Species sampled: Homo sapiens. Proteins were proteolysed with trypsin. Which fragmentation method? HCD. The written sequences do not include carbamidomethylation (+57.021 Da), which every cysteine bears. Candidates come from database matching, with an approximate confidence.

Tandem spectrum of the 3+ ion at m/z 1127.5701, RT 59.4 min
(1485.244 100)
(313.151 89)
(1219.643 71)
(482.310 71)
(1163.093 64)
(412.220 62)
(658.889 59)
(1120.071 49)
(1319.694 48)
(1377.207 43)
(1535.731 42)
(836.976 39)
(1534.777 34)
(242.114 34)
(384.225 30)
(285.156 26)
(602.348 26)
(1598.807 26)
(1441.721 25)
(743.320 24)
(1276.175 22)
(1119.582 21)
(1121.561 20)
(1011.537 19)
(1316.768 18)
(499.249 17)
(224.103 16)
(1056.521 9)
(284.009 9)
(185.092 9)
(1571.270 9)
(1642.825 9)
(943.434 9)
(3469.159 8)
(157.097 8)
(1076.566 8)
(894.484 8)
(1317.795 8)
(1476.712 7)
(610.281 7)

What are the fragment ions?
482.310 y4
602.348 y10^2
1316.768 y11
658.889 y11^2
836.976 y14^2
894.484 y15^2
1011.537 y17^2
1119.582 y19^2
1163.093 y20^2
1219.643 y21^2
1276.175 y22^2
1319.694 y23^2
1377.207 y24^2
1441.721 y25^2
1485.244 y26^2
1534.777 y27^2
1598.807 y29^2
185.092 b2
242.114 b3
313.151 b4
412.220 b5
499.249 b6
743.320 b8
943.434 b10
1056.521 b11
224.103 b3-18
610.281 b7-18
157.097 a2
285.156 a4
384.225 a5
1121.561 precursor-18^3

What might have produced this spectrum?
PSGAVSEDSILSSESFDQLDLPERLPEPPLR
Estimated probability: 0.99
Close rivals: none found

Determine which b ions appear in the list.
b2, b3, b4, b5, b6, b8, b10 and b11.

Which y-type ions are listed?
y4, y10, y11, y14, y15, y17, y19, y20, y21, y22, y23, y24, y25, y26, y27 and y29.